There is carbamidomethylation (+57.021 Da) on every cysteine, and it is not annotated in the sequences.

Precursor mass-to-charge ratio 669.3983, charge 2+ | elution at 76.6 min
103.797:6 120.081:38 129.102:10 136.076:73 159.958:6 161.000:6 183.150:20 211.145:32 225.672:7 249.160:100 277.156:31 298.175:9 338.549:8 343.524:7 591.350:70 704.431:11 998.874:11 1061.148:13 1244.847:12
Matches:
1) YLFPLLPLSFK, 90%
Formula: C70H104N12O14
Mass error: +1.9 ppm
Measured neutral mass: 1336.782 Da
Fragment annotation: 120.081 [imm F] | 129.102 [y1-H2O] | 136.076 [imm Y] | 183.150 [internal PL-CO] | 211.145 [internal PL] | 249.160 [a2] | 277.156 [b2] | 298.175 [internal PLS] | 591.350 [y5] | 704.431 [y6]

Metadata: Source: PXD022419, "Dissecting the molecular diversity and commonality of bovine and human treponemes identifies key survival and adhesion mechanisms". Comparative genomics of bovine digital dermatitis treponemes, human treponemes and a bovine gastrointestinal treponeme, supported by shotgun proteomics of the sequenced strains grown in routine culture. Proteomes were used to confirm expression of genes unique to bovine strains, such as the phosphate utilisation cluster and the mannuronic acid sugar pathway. The sample: organism: Treponema pedis; material: cell pellet. Proteins were cut into peptides with trypsin. Data acquired on Q Exactive.